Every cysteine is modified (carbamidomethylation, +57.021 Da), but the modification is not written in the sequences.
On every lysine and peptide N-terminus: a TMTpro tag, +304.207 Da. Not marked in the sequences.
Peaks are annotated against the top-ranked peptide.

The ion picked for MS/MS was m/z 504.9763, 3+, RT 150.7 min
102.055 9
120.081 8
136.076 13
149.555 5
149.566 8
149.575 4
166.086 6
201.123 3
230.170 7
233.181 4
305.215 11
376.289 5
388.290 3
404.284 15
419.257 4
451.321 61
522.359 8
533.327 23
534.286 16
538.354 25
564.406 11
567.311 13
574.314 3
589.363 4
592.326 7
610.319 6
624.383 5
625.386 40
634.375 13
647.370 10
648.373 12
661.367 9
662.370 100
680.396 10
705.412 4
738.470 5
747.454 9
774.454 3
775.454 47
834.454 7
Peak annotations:
102.055 → Imm-E
201.123 → internal LS
305.215 → whole tag
376.289 → a1
404.284 → b1
451.321 → y1
533.327 → b2
538.354 → y2
625.386 → y3
634.375 → a3
662.370 → b3
738.470 → y4
747.454 → a4
775.454 → b4
Leading candidate: VEEILSSK (confident)
Elemental formula: C55[13C]14H119N11[15N]4O21 | Precursor error: +1.0 ppm | Intensity explained: 66% | Species: Mus musculus | Neutral mass: 1511.907 Da | Order not shown by the fragments: none

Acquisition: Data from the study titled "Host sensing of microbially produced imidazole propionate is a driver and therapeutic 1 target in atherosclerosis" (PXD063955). The sample was sourced from Mus musculus. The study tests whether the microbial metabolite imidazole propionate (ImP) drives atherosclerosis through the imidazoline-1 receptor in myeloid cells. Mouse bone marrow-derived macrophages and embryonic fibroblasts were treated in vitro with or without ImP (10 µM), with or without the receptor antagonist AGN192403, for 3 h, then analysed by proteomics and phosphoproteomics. Enzyme: trypsin. The instrument in this experiment was Orbitrap Fusion; ions were fragmented by HCD.